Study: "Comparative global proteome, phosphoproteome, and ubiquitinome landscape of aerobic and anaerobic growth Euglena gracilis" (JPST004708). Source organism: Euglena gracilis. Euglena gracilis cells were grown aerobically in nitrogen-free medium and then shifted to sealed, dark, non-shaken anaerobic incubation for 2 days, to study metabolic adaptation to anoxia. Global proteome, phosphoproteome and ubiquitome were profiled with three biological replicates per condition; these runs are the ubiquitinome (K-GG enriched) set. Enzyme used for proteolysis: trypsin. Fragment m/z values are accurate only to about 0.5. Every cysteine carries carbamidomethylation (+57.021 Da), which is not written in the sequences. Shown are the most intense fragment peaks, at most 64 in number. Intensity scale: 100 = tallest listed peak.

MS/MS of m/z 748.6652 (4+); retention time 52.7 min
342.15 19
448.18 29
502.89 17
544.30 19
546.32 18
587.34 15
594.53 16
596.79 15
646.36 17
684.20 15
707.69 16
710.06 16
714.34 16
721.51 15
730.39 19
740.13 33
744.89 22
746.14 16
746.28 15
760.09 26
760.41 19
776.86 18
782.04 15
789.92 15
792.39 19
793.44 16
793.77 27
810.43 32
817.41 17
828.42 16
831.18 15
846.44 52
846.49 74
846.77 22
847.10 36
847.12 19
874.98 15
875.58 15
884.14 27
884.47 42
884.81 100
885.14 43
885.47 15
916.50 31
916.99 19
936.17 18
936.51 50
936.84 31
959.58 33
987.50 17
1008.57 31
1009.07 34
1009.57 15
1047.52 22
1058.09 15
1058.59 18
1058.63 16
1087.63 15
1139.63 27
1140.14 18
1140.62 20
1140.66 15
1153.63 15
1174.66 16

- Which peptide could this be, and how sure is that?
  GQGVICVYVAIGQKASSVSQIVTTLEKR
Probability correct: 0.99
Also possible: n/a

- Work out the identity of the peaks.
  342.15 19 b4
448.18 29 ?
502.89 17 ?
544.30 19 ?
546.32 18 ?
587.34 15 ?
594.53 16 ?
596.79 15 ?
646.36 17 y5
684.20 15 ?
707.69 16 ?
710.06 16 ?
714.34 16 b7
721.51 15 ?
730.39 19 y6-NH3
740.13 33 ?
744.89 22 ?
746.14 16 ?
746.28 15 ?
760.09 26 y14++ or y21+++
760.41 19 ?
776.86 18 ?
782.04 15 ?
789.92 15 ?
792.39 19 ?
793.44 16 ?
793.77 27 ?
810.43 32 ?
817.41 17 ?
828.42 16 ?
831.18 15 ?
846.44 52 ?
846.49 74 y7
846.77 22 ?
847.10 36 ?
847.12 19 ?
874.98 15 ?
875.58 15 ?
884.14 27 ?
884.47 42 y24+++
884.81 100 ?
885.14 43 ?
885.47 15 ?
916.50 31 y17++
916.99 19 ?
936.17 18 ?
936.51 50 y26+++
936.84 31 ?
959.58 33 y8
987.50 17 ?
1008.57 31 ?
1009.07 34 y19++
1009.57 15 ?
1047.52 22 b10
1058.09 15 ?
1058.59 18 y20++
1058.63 16 ?
1087.63 15 y9
1139.63 27 y21++
1140.14 18 ?
1140.62 20 ?
1140.66 15 ?
1153.63 15 ?
1174.66 16 y10

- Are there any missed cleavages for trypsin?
  The number of missed sites is 2: after K14 and K27.

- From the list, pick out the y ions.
  y5, y7, y8, y9, y10, y17, y19, y20, y21, y24 and y26.

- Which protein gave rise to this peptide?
  ATP synthase subunit alpha, chloroplastic (atpA, P30392), residues 189 to 216.

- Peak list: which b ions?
  b4, b7 and b10.